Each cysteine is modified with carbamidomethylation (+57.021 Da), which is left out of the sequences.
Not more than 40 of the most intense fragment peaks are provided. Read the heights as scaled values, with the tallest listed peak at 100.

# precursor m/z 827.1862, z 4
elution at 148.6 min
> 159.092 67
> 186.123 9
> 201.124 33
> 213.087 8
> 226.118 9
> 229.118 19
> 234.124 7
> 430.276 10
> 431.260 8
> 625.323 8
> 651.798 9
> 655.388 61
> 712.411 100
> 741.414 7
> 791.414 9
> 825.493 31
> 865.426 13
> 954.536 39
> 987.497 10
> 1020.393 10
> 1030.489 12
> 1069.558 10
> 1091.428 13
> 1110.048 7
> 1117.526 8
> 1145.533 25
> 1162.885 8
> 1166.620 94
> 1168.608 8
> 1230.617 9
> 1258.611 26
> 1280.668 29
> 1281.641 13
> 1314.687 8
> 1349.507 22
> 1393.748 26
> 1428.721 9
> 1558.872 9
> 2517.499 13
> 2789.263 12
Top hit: VEWTDAERSAIIGLWGKLNPDELGPQALAR (high)
Theoretical neutral mass: 3304.7204 Da; Mass error: -1.4 ppm; Bond coverage: 13 of 29; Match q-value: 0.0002; Precursor neutral mass: 3304.716 Da
Assignments:
- 430.276: y4
- 655.388: y6
- 712.411: y7
- 825.493: y8
- 954.536: y9
- 1069.558: y10
- 1166.620: y11
- 1280.668: y12
- 1393.748: y13
- 229.118: b2
- 1145.533: b10
- 1258.611: b11
- 1428.721: b13
- 201.124: a2
- 1117.526: a10
- 1230.617: a11
- 186.123: internal GK
- 213.087: internal PD
- 226.118: internal PQ
- 159.092: imm. W

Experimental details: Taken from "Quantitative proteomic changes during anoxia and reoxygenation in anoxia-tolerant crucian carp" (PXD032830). Recorded for this sample: organism: Carassius carassius. Protein digestion was performed with trypsin. What were the spectra measured on? Q Exactive.